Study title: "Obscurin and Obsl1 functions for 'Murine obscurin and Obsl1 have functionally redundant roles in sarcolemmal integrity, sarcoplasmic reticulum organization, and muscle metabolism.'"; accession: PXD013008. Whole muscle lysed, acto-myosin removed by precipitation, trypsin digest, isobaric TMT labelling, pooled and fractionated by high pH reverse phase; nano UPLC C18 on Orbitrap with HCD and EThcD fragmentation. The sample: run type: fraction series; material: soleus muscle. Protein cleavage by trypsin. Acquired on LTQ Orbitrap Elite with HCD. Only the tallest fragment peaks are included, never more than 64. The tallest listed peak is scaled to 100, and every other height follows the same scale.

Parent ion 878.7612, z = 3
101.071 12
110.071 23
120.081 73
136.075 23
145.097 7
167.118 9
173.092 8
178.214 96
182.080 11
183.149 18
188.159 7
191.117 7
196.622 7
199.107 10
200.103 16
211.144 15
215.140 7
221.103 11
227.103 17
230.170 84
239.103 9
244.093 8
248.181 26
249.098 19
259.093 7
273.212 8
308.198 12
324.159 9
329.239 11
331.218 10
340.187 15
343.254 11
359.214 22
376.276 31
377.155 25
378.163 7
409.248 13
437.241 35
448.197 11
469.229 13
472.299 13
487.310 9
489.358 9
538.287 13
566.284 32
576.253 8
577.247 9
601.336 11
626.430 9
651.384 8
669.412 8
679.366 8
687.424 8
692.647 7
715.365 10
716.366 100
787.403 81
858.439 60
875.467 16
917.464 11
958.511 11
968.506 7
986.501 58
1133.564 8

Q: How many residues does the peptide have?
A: 22 residues long.

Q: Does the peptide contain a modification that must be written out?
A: Yes. Modification list: a TMT 6/10/11-plex tag on the N-terminus.

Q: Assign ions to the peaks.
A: y1 = 182.080 | y2 = 239.103 | y8 = 917.464 | b1 = 359.214 | b2 = 472.299 | b3 = 601.336 | b4 = 716.366 | b5 = 787.403 | b6 = 858.439 | b7 = 986.501 | b8 = 1133.564 | a1 = 331.218 | PPL internal = 308.198 | PLE internal = 340.187 | EPPL internal = 437.241 | PLEE internal = 469.229 | PPLEE internal = 566.284 | PPLEEL internal = 679.366 | imm(Q) = 101.071 | imm(F) = 120.081 | imm(Y) = 136.075 | whole tag = 230.170

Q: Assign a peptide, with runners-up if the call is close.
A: (+229.16)-EIEDAAQFATADPEPPLEELGY, probability 99%

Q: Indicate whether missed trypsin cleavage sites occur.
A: No.

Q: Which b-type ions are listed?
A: b1, b2, b3, b4, b5, b6, b7 and b8.

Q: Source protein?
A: Pyruvate dehydrogenase E1 component subunit alpha, somatic form, mitochondrial (Pdha1, P35486), residues 345 to 366.

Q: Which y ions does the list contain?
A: y1, y2 and y8.